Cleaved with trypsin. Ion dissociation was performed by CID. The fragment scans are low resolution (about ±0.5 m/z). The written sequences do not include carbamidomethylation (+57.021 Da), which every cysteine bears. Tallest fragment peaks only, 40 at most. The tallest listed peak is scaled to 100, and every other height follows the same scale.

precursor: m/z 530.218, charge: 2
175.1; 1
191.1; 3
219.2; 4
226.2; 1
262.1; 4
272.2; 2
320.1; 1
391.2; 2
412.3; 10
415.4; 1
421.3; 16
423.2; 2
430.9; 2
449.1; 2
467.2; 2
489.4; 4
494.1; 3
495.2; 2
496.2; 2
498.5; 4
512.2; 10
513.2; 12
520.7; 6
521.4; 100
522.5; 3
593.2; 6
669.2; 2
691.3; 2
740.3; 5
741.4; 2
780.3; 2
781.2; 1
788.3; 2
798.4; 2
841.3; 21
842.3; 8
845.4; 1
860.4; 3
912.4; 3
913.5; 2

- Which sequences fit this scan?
  1. FATM[+15.9949]SDEDK, 0.99

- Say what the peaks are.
  m/z 262.1: y2 +DK
m/z 391.2: y3 +E
m/z 593.2: y5 +SD
m/z 740.3: y6 +M[+15.9949]
m/z 841.3: y7 +T
m/z 421.3: y7++
m/z 912.4: y8 +A
m/z 219.2: b2 +FA
m/z 467.2: b4 +TM[+15.9949]
m/z 798.4: b7 +SDE
m/z 412.3: y7-H2O++
m/z 780.3: b7-H2O
m/z 191.1: a2
m/z 521.4: prec-H2O++
m/z 741.4: y6 isotope
m/z 781.2: b7-H2O isotope
m/z 842.3: y7 isotope

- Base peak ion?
  m/z 521.4 is due to prec-H2O++, that is, the whole peptide after loss of water.

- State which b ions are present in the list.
  b2, b4 and b7.